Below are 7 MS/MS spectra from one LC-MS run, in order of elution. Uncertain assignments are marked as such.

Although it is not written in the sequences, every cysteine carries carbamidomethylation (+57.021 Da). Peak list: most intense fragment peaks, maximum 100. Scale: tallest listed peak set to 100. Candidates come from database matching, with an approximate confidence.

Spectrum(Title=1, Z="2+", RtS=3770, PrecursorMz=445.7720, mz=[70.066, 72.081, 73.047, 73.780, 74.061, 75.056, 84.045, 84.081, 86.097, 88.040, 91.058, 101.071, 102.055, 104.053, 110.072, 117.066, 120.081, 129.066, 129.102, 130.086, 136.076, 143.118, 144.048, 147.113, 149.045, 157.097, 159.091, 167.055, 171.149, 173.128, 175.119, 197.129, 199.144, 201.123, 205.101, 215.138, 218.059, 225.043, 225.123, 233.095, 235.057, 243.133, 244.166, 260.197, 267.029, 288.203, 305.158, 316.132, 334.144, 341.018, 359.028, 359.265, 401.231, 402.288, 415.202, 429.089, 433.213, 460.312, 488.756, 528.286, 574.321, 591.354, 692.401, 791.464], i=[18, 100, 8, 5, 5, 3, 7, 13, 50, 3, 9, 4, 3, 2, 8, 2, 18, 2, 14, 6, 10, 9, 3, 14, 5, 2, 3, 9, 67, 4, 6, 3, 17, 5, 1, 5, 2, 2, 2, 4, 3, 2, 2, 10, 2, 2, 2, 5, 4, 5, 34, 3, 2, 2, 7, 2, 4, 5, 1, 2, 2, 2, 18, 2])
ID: none found
Neutral mass: 889.529 Da

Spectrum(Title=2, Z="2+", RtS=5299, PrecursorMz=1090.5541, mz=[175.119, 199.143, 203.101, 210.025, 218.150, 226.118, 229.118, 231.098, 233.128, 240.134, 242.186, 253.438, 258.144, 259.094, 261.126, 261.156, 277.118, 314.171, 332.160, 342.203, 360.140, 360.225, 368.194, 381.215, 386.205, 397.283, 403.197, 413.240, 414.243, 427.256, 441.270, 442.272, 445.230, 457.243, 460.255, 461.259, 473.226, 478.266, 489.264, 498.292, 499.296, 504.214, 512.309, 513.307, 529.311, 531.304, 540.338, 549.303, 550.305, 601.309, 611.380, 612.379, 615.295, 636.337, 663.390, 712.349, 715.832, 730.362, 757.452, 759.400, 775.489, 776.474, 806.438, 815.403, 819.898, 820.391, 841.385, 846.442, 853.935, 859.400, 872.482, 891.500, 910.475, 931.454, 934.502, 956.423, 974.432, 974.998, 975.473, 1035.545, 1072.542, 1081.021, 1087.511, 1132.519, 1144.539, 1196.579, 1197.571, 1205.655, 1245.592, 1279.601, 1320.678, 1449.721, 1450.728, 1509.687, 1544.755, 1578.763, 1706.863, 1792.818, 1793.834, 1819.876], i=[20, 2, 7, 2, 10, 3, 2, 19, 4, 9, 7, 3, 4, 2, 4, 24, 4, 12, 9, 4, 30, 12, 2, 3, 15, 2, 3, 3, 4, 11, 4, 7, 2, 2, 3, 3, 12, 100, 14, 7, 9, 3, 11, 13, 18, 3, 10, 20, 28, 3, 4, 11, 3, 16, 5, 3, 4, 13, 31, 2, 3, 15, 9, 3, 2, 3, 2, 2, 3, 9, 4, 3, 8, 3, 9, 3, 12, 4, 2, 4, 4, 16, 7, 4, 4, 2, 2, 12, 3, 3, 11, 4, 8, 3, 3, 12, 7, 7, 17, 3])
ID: no reliable match
Neutral mass: 2179.094 Da

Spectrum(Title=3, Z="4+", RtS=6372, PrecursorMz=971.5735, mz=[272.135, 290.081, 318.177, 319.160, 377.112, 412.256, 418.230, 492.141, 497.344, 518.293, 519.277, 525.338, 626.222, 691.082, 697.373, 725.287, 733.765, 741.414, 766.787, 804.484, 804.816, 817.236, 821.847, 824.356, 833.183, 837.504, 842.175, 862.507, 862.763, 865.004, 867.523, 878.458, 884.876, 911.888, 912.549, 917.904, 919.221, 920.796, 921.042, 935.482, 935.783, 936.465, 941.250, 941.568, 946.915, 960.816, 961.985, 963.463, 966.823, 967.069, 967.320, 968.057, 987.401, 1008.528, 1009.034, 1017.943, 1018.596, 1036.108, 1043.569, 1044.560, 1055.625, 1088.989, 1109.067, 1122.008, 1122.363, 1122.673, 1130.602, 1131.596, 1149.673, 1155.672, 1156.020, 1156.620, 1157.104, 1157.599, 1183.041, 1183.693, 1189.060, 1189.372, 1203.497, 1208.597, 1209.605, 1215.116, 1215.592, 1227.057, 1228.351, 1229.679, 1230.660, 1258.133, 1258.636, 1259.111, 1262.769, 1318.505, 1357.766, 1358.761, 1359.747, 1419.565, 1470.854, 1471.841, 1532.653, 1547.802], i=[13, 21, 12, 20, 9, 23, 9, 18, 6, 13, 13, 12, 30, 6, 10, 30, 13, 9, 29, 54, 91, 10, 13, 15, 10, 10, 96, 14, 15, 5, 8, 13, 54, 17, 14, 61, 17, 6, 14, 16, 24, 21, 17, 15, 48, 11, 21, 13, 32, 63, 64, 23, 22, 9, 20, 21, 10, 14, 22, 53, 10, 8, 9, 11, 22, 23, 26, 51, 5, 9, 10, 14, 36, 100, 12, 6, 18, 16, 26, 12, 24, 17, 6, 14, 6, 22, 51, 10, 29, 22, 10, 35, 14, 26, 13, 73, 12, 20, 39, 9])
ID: no reliable match
Neutral mass: 3882.265 Da
Some peaks fit a peptide that may have been co-isolated: IGIQLTDSEYVVCCMR (2+), giving 412.256 [b4], 525.338 [b5], 626.222 [y4], 725.287 [y5], 741.414 [b7], 824.356 [y6], 1203.497 [y9], 1419.565 [y11], 1532.653 [y12]

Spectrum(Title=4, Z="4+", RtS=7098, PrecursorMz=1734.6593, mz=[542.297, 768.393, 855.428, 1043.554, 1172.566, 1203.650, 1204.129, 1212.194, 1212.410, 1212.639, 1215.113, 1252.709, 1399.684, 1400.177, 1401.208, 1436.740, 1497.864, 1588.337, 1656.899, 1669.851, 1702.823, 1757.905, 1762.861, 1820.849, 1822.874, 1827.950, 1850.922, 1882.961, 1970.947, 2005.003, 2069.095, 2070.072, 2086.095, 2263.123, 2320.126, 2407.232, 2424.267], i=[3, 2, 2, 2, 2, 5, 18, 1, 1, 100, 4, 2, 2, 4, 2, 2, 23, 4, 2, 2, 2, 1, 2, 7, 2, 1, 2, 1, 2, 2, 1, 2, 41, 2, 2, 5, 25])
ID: no peptide assigned
Neutral mass: 6934.608 Da

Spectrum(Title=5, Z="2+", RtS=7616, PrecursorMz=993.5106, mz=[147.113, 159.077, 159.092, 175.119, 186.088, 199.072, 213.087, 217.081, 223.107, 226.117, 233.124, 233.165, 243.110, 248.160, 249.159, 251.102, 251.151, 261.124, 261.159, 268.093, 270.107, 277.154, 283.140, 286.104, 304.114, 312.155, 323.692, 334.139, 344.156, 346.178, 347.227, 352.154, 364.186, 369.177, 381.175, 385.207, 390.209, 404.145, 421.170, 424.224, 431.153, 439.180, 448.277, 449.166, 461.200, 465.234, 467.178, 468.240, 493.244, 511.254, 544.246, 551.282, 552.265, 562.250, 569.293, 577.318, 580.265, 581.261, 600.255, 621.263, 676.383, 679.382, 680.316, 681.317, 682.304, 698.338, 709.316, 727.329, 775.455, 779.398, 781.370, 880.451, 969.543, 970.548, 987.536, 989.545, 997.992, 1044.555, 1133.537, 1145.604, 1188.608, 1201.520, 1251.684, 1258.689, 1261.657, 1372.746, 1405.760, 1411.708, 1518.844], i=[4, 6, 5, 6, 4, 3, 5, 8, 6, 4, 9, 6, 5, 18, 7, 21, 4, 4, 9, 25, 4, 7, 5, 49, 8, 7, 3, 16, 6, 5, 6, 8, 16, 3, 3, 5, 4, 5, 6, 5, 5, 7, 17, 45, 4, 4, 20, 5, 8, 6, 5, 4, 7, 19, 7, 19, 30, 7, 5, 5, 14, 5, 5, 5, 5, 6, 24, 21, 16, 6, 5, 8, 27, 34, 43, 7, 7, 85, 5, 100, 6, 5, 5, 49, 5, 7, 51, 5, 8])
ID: no peptide assigned
Neutral mass: 1985.007 Da
Some peaks fit a peptide that may have been co-isolated: DTSYLFITGPDVVETVTK (2+), giving 147.113 [y1], 217.081 [b2], 248.160 [y2], 304.114 [b3], 347.227 [y3], 448.277 [y4], 467.178 [b4], 577.318 [y5], 580.265 [b5], 676.383 [y6], 727.329 [b6], 775.455 [y7], 987.536 [y9], 1044.555 [y10], 1145.604 [y11], 1258.689 [y12], 1405.760 [y13], 1518.844 [y14]

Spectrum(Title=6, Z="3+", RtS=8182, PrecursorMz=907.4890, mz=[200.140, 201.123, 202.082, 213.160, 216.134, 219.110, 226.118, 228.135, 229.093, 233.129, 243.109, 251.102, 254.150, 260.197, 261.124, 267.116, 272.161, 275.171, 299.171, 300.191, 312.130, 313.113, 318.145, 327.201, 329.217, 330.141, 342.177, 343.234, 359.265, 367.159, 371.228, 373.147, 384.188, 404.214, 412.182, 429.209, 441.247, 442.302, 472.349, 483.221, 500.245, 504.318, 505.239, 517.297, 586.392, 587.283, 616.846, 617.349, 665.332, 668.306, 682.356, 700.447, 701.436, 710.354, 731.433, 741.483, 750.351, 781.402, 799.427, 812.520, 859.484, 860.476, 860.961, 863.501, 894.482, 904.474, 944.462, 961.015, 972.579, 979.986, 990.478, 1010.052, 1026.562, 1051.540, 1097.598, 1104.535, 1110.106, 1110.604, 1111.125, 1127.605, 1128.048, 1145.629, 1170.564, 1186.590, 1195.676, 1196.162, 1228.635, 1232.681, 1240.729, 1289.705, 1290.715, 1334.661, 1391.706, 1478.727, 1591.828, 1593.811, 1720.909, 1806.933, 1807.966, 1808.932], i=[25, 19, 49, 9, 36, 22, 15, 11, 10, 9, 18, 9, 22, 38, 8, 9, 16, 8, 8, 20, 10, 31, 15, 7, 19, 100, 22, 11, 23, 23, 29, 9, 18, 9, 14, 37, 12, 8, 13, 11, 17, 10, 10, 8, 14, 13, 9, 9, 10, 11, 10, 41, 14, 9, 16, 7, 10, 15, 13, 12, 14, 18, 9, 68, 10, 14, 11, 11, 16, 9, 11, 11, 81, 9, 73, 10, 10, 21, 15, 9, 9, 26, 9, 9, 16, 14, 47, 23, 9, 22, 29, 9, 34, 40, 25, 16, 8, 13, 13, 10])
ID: none found
Neutral mass: 2719.445 Da

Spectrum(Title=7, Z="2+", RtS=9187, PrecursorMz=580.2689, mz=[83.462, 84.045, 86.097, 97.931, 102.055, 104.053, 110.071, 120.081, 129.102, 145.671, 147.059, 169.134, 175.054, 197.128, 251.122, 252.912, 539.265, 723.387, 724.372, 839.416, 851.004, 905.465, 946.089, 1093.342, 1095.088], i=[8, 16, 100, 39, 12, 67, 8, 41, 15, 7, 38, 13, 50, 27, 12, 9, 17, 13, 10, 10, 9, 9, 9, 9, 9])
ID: not identified
Neutral mass: 1158.523 Da

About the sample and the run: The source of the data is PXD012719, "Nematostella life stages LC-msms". Sample origin: Nematostella vectensis. The peptides come from proteins digested with trypsin. MS2 spectra: HCD, acquired on Q Exactive.